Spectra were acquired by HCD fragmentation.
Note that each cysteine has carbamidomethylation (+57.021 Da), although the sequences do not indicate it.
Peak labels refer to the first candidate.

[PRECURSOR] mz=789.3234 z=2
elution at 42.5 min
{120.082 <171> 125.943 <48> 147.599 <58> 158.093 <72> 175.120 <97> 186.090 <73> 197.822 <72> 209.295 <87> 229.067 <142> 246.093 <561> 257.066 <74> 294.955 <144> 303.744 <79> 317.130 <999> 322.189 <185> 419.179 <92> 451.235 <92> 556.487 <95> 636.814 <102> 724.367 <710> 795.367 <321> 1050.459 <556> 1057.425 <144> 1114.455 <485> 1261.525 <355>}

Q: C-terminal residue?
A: Arginine [R].

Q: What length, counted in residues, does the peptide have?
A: It has 13 residues.

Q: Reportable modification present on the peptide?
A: Yes. Present: oxidation on M7.

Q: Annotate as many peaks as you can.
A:
y1	175.120
y2	322.189
y3	451.235
y6	795.367
y8	1057.425
y9	1114.455
y10	1261.525
b2	246.093
b3	317.130
y1-NH3	158.093
y9-CH4SO	1050.459
b2-NH3	229.067
NA internal	186.090
F immonium	120.082

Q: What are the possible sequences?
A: MNAFGDM(ox)TNEEFR
Posterior probability: 0.99

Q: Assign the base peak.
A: What appears at m/z 317.130 is b3, namely the first 3 residues (MNA), charge 1+.

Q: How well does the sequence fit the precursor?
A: Theory gives m/z 789.3216; the error is then +2.3 ppm.

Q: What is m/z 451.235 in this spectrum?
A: The annotation at m/z 451.235 is y3, which stands for the last 3 residues (EFR), charge 1+.